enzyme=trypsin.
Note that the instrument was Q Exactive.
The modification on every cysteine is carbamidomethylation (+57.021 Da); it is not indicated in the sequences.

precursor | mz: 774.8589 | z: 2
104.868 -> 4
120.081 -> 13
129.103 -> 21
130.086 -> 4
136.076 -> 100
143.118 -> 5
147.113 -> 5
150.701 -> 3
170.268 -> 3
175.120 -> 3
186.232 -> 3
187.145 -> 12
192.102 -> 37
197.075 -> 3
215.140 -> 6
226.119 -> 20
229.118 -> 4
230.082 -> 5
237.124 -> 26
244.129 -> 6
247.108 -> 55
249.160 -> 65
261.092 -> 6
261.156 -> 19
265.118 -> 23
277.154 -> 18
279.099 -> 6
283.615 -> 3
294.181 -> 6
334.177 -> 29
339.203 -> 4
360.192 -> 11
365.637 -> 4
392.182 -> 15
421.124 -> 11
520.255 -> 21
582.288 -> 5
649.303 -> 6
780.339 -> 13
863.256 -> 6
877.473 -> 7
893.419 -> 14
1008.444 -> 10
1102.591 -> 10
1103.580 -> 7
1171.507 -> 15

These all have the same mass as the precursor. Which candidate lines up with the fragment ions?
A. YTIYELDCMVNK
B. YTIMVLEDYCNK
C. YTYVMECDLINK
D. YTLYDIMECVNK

D
Matched b and y ions by option: 5 for A, 4 for B, 3 for C and 9 for D.

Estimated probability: 99%
Peak assignments:
* 129.103 = y1-H2O
* 130.086 = y1-NH3
* 136.076 = imm Y
* 147.113 = y1
* 187.145 = int. TL-CO
* 215.140 = int. TL
* 229.118 = int. DI
* 237.124 = a2
* 244.129 = y2-NH3
* 247.108 = b2-H2O
* 249.160 = int. LY-CO
* 261.092 = int. ME
* 261.156 = y2
* 265.118 = b2
* 277.154 = int. LY
* 279.099 = int. YD
* 360.192 = b3-H2O
* 392.182 = int. LYD
* 421.124 = int. MEC
* 520.255 = y4
* 649.303 = y5
* 780.339 = y6
* 893.419 = y7
* 1008.444 = y8
* 1171.507 = y9